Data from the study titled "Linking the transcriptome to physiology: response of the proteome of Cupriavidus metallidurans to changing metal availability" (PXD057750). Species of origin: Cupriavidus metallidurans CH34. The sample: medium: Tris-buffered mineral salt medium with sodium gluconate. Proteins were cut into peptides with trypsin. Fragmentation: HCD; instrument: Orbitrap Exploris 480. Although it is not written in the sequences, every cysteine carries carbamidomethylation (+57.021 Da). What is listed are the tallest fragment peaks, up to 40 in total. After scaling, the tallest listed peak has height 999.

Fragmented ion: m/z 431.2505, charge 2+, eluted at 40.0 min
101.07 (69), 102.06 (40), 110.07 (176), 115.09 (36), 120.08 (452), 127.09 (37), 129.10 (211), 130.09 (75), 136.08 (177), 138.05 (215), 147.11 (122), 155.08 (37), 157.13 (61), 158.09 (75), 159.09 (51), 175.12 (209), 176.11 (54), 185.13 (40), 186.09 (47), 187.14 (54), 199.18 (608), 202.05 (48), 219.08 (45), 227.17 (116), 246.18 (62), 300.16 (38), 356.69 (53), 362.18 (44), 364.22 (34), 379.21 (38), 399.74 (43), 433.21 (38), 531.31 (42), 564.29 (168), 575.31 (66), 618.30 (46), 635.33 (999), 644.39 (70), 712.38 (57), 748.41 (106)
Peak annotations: {"635.33": "y6", "199.18": "a2", "120.08": "imm. F", "175.12": "y1", "564.29": "y5", "227.17": "b2", "748.41": "y7", "158.09": "y1-NH3", "101.07": "imm. Q", "157.13": "int(IA-CO)", "186.09": "int(GQ)", "618.30": "y6-NH3", "362.18": "y3-NH3", "185.13": "int(IA)", "379.21": "y3"}
Best candidate: LIAGQGFR
Match confidence: 99%
Elemental formula: C39H64N12O10
Theoretical neutral mass: 860.4868 Da
Precursor mass error: -0.5 ppm
Observed mass: 860.486 Da